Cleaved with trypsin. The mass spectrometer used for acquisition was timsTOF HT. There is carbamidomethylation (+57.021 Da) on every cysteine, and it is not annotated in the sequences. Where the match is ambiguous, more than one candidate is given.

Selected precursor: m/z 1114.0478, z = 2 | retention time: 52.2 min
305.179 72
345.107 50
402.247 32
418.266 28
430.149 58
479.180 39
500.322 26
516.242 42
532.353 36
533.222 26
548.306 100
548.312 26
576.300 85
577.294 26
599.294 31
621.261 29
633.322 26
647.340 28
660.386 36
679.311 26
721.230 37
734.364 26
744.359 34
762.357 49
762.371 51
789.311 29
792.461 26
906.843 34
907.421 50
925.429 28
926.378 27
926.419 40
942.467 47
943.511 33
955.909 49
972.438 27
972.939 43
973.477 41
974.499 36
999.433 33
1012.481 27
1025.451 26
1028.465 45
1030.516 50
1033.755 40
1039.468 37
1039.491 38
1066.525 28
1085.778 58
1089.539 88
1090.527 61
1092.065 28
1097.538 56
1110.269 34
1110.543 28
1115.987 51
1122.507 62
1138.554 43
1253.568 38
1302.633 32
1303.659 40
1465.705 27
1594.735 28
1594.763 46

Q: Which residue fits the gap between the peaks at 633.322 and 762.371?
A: The two peaks differ by 129.049; this matches glutamate (E), residue mass 129.043.

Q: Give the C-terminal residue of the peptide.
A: Lysine, symbol K.

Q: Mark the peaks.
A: 305.179 is y3, 418.266 is y4, 548.306 is a5, 576.300 is b5, 633.322 is b6, 660.386 is y6, 734.364 is a7, 744.359 is b7-H2O, 762.371 is b7, 907.421 is b8-H2O, 925.429 is b8, 972.438 is y17++, 972.939 is y17++ iso1, 974.499 is y9, 1039.468 is b9, 1089.539 is y10, 1110.543 is a10, 1138.554 is b10, 1253.568 is b11, 1302.633 is y12, 1465.705 is y13, 1594.763 is y14

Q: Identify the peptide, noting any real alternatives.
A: IGIYEGEYNVDEANELLGTK
Confidence: secure